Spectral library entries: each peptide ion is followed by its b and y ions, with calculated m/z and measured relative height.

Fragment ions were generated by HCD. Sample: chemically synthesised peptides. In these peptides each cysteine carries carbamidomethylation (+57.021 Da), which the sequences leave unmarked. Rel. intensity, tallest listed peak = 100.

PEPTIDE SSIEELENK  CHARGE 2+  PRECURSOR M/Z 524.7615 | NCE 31
m=147.113 i=18 [y1]
m=175.071 i=31 [b2]
m=261.156 i=26 [y2]
m=288.155 i=5 [b3]
m=390.198 i=14 [y3]
m=417.198 i=6 [b4]
m=437.729 i=16 [y7 2+]
m=481.245 i=5 [y8 2+]
m=503.282 i=25 [y4]
m=632.325 i=49 [y5]
m=761.368 i=100 [y6]
m=874.452 i=37 [y7]
m=961.484 i=5 [y8]

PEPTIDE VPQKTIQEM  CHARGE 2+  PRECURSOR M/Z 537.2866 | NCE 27
m=150.058 i=7 [y1]
m=197.128 i=4 [b2]
m=279.101 i=4 [y2]
m=325.187 i=1 [b3]
m=398.240 i=1 [b7 2+]
m=407.159 i=2 [y3]
m=439.226 i=1 [y7 2+]
m=453.282 i=1 [b4]
m=462.761 i=5 [b8 2+]
m=487.752 i=100 [y8 2+]
m=520.244 i=1 [y4]
m=554.330 i=1 [b5]
m=621.291 i=1 [y5]
m=667.414 i=2 [b6]
m=749.386 i=5 [y6]
m=795.472 i=7 [b7]
m=877.445 i=7 [y7]
m=924.515 i=3 [b8]
m=974.498 i=7 [y8]

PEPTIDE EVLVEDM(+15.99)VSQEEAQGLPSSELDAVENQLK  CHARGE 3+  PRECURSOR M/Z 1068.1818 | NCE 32
m=147.113 i=27 [y1]
m=229.118 i=29 [b2]
m=260.197 i=11 [y2]
m=342.202 i=39 [b3]
m=441.271 i=12 [b4]
m=502.298 i=17 [y4]
m=631.341 i=29 [y5]
m=666.836 i=9 [y12 2+]
m=715.362 i=58 [y13 2+]
m=730.409 i=16 [y6]
m=801.446 i=31 [y7]
m=832.376 i=27 [b7]
m=916.473 i=31 [y8]
m=931.444 i=24 [b8]
m=1029.557 i=13 [y9]
m=1158.600 i=14 [y10]
m=1245.632 i=19 [y11]
m=1275.577 i=11 [b11]
m=1332.664 i=30 [y12]
m=1429.717 i=100 [y13]

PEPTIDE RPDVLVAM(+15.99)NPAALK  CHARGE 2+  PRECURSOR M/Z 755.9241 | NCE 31
m=147.113 i=76 [y1]
m=254.161 i=37 [b2]
m=260.197 i=93 [y2]
m=331.234 i=58 [y3]
m=369.188 i=77 [b3]
m=376.227 i=12 [b7 2+]
m=402.271 i=5 [y4]
m=449.744 i=32 [b8 2+]
m=468.257 i=22 [b4]
m=499.324 i=71 [y5]
m=506.766 i=100 [b9 2+]
m=555.292 i=64 [b10 2+]
m=581.341 i=20 [b5]
m=590.811 i=83 [b11 2+]
m=613.367 i=13 [y6]
m=626.329 i=31 [b12 2+]
m=680.409 i=53 [b6]
m=682.871 i=7 [b13 2+]
m=751.446 i=34 [b7]
m=760.402 i=5 [y7]
m=831.439 i=9 [y8]
m=898.482 i=34 [b8]
m=930.508 i=5 [y9]
m=1012.524 i=98 [b9]
m=1043.592 i=5 [y10]
m=1142.660 i=19 [y11]
m=1180.614 i=17 [b11]
m=1251.651 i=41 [b12]
m=1257.687 i=5 [y12]
m=1354.740 i=4 [y13]
m=1364.735 i=20 [b13]

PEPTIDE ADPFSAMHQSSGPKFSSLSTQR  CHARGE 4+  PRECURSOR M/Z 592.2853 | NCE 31
m=175.119 i=20 [y1]
m=187.071 i=48 [b2]
m=246.132 i=7 [y4 2+]
m=284.124 i=4 [b3]
m=302.674 i=5 [y5 2+]
m=303.178 i=5 [y2]
m=404.225 i=14 [y3]
m=491.257 i=40 [y4]
m=549.613 i=12 [y15 3+]
m=593.293 i=19 [y16 3+]
m=604.325 i=22 [y11 2+]
m=604.341 i=22 [y5]
m=616.972 i=11 [y17 3+]
m=645.983 i=100 [y18 3+]
m=647.841 i=12 [y12 2+]
m=691.357 i=63 [y13 2+]
m=691.373 i=63 [y6]
m=695.006 i=72 [y19 3+]
m=727.357 i=92 [y20 3+]
m=755.386 i=37 [y14 2+]
m=765.699 i=6 [y21 3+]
m=778.405 i=43 [y7]
m=823.916 i=29 [y15 2+]
m=889.436 i=10 [y16 2+]
m=924.955 i=16 [y17 2+]
m=925.474 i=30 [y8]
m=968.471 i=28 [y18 2+]
m=1042.005 i=9 [y19 2+]
m=1053.569 i=6 [y9]

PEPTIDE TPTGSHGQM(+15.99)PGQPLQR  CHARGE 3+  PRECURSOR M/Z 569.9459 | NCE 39
m=175.119 i=32 [y1]
m=199.108 i=23 [b2]
m=257.161 i=15 [y4 2+]
m=303.178 i=8 [y2]
m=383.678 i=14 [b8 2+]
m=398.227 i=5 [y7 2+]
m=416.262 i=7 [y3]
m=457.195 i=7 [b9 2+]
m=513.314 i=100 [y4]
m=638.289 i=5 [b7]
m=641.373 i=16 [y5]
m=676.330 i=5 [y12 2+]
m=698.394 i=21 [y6]
m=704.841 i=6 [y13 2+]
m=766.348 i=9 [b8]
m=795.447 i=85 [y7]
m=913.383 i=10 [b9]

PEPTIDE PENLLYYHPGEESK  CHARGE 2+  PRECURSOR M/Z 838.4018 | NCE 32
m=147.113 i=3 [y1]
m=227.103 i=28 [b2]
m=234.145 i=10 [y2]
m=341.146 i=61 [b3]
m=363.187 i=4 [y3]
m=454.230 i=28 [b4]
m=492.230 i=2 [y4]
m=549.251 i=10 [y5]
m=555.249 i=1 [y9 2+]
m=567.314 i=8 [b5]
m=611.791 i=2 [y10 2+]
m=646.304 i=100 [y6]
m=668.333 i=1 [y11 2+]
m=725.354 i=2 [y12 2+]
m=730.377 i=6 [b6]
m=765.349 i=11 [b13 2+]
m=783.363 i=20 [y7]
m=789.875 i=2 [y13 2+]
m=893.440 i=2 [b7]
m=946.427 i=21 [y8]
m=1030.499 i=6 [b8]
m=1109.490 i=41 [y9]
m=1222.574 i=26 [y10]
m=1313.616 i=1 [b11]
m=1335.658 i=7 [y11]
m=1442.659 i=1 [b12]
m=1449.701 i=10 [y12]
m=1578.743 i=3 [y13]

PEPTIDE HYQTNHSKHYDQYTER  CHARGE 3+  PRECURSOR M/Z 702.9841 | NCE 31
m=175.119 i=18 [y1]
m=301.130 i=63 [b2]
m=498.736 i=16 [b8 2+]
m=556.244 i=25 [y8 2+]
m=620.291 i=11 [y9 2+]
m=663.807 i=16 [y10 2+]
m=696.331 i=20 [y5]
m=706.311 i=21 [b11 2+]
m=732.337 i=12 [y11 2+]
m=811.358 i=22 [y6]
m=839.882 i=21 [y13 2+]
m=903.911 i=67 [y14 2+]
m=974.421 i=68 [y7]
m=985.443 i=100 [y15 2+]
m=996.465 i=14 [b8]
m=1111.480 i=44 [y8]

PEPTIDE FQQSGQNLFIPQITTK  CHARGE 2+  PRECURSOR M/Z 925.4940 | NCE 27
m=276.134 i=14 [b2]
m=349.208 i=11 [y3]
m=404.193 i=7 [b3]
m=462.292 i=5 [y4]
m=687.404 i=100 [y6]
m=790.348 i=4 [b7]
m=800.488 i=18 [y7]
m=903.432 i=5 [b8]
m=947.556 i=19 [y8]
m=1050.500 i=5 [b9]
m=1060.640 i=8 [y9]
m=1163.584 i=5 [b10]
m=1174.683 i=5 [y10]
m=1359.763 i=6 [y12]
m=1446.795 i=11 [y13]
m=1574.854 i=4 [y14]

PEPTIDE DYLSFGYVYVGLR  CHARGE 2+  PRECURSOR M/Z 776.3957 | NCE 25
m=175.119 i=4 [y1]
m=279.098 i=67 [b2]
m=288.203 i=3 [y2]
m=345.224 i=21 [y3]
m=392.182 i=33 [b3]
m=444.293 i=10 [y4]
m=479.214 i=18 [b4]
m=537.293 i=4 [y9 2+]
m=580.809 i=1 [y10 2+]
m=607.356 i=30 [y5]
m=626.282 i=3 [b5]
m=637.351 i=9 [y11 2+]
m=683.304 i=4 [b6]
m=706.425 i=32 [y6]
m=846.367 i=4 [b7]
m=869.488 i=27 [y7]
m=926.509 i=100 [y8]
m=945.435 i=4 [b8]
m=1073.578 i=57 [y9]
m=1108.499 i=2 [b9]
m=1160.610 i=89 [y10]
m=1207.567 i=1 [b10]
m=1273.694 i=12 [y11]

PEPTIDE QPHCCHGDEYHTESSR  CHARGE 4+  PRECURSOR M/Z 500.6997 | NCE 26
m=175.119 i=6 [y1]
m=290.140 i=27 [y5 2+]
m=349.183 i=30 [y3]
m=358.670 i=13 [y6 2+]
m=439.853 i=5 [y11 3+]
m=440.201 i=44 [y7 2+]
m=474.509 i=4 [b11 3+]
m=478.226 i=41 [y4]
m=493.197 i=14 [y12 3+]
m=504.723 i=15 [y8 2+]
m=546.540 i=54 [y13 3+]
m=562.236 i=14 [y9 2+]
m=579.273 i=100 [y5]
m=590.747 i=71 [y10 2+]
m=592.227 i=94 [y14 3+]
m=624.578 i=15 [y15 3+]

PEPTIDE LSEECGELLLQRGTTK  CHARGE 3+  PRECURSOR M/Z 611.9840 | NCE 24
m=147.113 i=2 [y1]
m=201.123 i=38 [b2]
m=248.160 i=1 [y2]
m=330.166 i=4 [b3]
m=345.698 i=1 [y6 2+]
m=402.240 i=2 [y7 2+]
m=458.782 i=2 [y8 2+]
m=515.324 i=4 [y9 2+]
m=579.846 i=1 [y10 2+]
m=608.356 i=25 [y11 2+]
m=619.239 i=2 [b5]
m=688.372 i=32 [y12 2+]
m=690.389 i=1 [y6]
m=752.893 i=46 [y13 2+]
m=817.414 i=100 [y14 2+]
m=860.930 i=100 [y15 2+]